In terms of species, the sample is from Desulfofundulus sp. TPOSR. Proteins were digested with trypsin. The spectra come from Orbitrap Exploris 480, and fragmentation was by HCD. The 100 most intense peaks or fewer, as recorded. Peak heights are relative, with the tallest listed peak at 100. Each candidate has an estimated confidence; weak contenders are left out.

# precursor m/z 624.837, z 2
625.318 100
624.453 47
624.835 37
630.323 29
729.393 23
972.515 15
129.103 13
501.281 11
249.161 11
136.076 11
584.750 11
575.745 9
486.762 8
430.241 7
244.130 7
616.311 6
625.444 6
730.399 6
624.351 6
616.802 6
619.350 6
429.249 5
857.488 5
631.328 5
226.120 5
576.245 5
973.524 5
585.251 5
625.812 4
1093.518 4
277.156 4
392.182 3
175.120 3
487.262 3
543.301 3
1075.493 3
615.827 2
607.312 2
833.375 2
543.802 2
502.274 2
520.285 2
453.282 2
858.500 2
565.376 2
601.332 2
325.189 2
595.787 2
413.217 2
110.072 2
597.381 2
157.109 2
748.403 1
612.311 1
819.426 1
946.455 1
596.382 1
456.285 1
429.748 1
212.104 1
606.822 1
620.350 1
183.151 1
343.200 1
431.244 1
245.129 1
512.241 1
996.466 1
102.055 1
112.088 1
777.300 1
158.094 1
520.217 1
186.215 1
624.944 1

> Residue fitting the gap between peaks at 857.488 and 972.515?
Taking the difference yields 115.027, in agreement with aspartate (D), residue mass 115.027.

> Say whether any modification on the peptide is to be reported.
No, none.

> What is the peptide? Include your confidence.
#1 YLDKVEAPASR (0.99)

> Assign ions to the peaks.
624.835 → precursor++
630.323 → y_6
729.393 → y_7
972.515 → y_9
501.281 → y_5
249.161 → a_2
136.076 → imm. Y
486.762 → y_9++
430.241 → y_4
244.130 → internal DK
730.399 → y_7 M+1
619.350 → b_5
429.249 → y_8++
857.488 → y_8
631.328 → y_6 M+1
973.524 → y_9 M+1
277.156 → b_2
392.182 → b_3
175.120 → y_1
487.262 → y_9++ M+1
543.301 → y_10++
615.827 → precursor-H2O++
543.802 → y_10++ M+1
502.274 → b_4-H2O
520.285 → b_4
601.332 → b_5-H2O
413.217 → y_4-NH3
157.109 → y_1-H2O
612.311 → y_6-H2O
819.426 → b_7
456.285 → internal LDKV
429.748 → y_8++ M+1
620.350 → b_5 M+1
343.200 → internal DKV
431.244 → y_4 M+1
245.129 → y_2-NH3
102.055 → imm. E
112.088 → imm. R-NH3
158.094 → y_1-NH3

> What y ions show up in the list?
y1, y4, y5, y6, y7, y8, y9 and y10.